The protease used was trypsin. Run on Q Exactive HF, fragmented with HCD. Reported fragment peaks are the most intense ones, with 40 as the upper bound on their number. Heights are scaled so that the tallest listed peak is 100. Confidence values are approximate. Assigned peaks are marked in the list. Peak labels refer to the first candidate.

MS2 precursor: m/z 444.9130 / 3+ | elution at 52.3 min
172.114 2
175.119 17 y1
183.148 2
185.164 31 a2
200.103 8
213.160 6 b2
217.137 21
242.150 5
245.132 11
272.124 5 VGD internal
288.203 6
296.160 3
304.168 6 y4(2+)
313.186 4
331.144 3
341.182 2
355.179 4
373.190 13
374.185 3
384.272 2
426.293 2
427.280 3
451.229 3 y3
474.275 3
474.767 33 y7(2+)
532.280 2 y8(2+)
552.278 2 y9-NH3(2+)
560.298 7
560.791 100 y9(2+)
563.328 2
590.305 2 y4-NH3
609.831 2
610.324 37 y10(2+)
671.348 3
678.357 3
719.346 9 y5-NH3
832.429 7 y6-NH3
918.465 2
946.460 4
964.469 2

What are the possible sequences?
LVGDVIQ[+0.9840]RFER (99%)

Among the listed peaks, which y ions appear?
y1, y3, y4, y7, y8, y9 and y10.

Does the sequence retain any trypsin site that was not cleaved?
1 skipped, after R8.